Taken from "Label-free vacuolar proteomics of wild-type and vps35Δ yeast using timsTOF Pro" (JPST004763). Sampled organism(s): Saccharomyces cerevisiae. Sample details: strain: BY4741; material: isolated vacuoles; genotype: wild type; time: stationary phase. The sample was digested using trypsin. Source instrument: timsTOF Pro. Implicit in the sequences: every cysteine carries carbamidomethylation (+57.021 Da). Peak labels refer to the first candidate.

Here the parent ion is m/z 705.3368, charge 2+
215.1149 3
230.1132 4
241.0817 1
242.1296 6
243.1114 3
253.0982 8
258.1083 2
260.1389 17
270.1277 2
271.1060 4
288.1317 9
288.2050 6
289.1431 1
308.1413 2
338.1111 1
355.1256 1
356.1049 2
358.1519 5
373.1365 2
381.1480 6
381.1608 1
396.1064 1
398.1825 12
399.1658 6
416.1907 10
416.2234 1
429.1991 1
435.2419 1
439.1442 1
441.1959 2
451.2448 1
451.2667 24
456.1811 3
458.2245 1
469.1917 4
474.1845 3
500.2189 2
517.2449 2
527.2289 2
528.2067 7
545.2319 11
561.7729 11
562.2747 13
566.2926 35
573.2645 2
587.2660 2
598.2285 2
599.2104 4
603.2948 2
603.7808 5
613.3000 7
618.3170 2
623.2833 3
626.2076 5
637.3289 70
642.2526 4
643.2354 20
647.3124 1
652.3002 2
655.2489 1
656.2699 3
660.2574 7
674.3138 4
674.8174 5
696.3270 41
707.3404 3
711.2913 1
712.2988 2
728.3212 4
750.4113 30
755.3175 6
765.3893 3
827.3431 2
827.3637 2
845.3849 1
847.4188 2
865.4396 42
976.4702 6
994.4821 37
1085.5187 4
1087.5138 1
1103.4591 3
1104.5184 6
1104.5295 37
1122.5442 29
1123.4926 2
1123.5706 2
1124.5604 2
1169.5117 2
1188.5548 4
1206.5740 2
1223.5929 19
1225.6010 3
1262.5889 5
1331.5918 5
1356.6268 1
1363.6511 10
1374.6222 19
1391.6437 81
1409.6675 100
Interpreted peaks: [(288.2050, "y2 +LR"), (451.2667, "y3 +Y"), (566.2926, "y4 +D"), (637.3289, "y5 +A"), (750.4113, "y6 +L"), (865.4396, "y7 +D"), (994.4821, "y8 +E"), (1122.5442, "y9 +Q"), (561.7729, "y9++"), (1223.5929, "y10 +T"), (288.1317, "b2 +WT"), (416.1907, "b3 +Q"), (545.2319, "b4 +E"), (660.2574, "b5 +D"), (847.4188, "y7-H2O"), (976.4702, "y8-H2O"), (1104.5295, "y9-H2O"), (1206.5740, "y10-NH3"), (603.2948, "y10-H2O++"), (603.7808, "y10-NH3++"), (270.1277, "b2-H2O"), (398.1825, "b3-H2O"), (399.1658, "b3-NH3"), (527.2289, "b4-H2O"), (528.2067, "b4-NH3"), (642.2526, "b5-H2O"), (643.2354, "b5-NH3"), (827.3637, "b7-NH3"), (260.1389, "a2"), (696.3270, "precursor-H2O++"), (1409.6675, "precursor"), (230.1132, "int(TQ)"), (258.1083, "int(QE)"), (355.1256, "int(QED-H2O)"), (373.1365, "int(QED)"), (429.1991, "int(EDLA)"), (474.1845, "int(TQED)"), (562.2747, "y9++ iso1")]
Best candidate: WTQEDLADYLR
Confidence in the match: near certain, 99%
Modifications: none
Elemental formula: C63H92N16O21
Calculated monoisotopic mass: 1408.6623 Da
Cleavages seen: 9 of 10
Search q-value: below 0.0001
Protein: Meiotic sister chromatid recombination protein 1 (MSC1, Q03104)
Protein positions: 31-41
Species: Saccharomyces cerevisiae
Measured neutral mass: 1408.659 Da